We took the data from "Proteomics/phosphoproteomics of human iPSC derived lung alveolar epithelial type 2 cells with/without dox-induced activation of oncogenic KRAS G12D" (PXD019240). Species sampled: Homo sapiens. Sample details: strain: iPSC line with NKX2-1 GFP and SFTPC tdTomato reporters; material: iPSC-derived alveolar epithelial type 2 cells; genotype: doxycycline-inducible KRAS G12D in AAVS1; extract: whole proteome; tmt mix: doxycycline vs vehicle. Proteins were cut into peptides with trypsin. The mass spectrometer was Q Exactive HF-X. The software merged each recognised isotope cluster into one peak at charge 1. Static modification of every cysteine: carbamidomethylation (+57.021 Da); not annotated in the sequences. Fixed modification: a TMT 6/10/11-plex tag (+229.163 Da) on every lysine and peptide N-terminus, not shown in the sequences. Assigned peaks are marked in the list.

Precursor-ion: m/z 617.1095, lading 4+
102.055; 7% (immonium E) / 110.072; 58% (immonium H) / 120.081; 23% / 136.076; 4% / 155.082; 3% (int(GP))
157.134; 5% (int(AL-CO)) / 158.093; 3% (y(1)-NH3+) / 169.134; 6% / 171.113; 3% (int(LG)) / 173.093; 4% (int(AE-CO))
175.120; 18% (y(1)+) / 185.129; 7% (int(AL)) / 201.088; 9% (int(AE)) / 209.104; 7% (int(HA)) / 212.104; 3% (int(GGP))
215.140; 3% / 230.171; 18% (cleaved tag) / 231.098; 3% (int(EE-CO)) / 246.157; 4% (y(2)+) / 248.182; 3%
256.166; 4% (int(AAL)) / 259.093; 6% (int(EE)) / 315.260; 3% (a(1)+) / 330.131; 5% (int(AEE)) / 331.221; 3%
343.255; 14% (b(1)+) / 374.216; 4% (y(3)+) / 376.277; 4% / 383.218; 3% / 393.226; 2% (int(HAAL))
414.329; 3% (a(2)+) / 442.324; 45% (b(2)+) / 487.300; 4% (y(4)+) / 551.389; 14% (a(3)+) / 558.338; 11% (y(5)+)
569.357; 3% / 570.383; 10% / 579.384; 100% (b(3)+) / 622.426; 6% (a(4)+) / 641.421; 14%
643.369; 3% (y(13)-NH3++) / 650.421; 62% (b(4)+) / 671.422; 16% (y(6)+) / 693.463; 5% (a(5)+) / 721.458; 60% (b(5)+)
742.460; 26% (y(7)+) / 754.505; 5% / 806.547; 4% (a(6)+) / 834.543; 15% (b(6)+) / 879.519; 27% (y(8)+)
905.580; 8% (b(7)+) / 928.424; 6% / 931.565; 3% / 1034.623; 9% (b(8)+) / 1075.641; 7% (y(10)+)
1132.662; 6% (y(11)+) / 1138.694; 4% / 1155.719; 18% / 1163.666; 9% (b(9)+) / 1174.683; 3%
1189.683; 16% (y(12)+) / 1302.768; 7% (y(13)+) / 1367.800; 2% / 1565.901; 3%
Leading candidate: LVHAALAEELGGPVHALAIQAR, high, 99%
Bonds covered: 20 of 21 | From protein: BolA-like protein 1 (BOLA1, Q9Y3E2) | Location: 88-109 | Protein's organism: Homo sapiens | Order taken from the database: P13-V14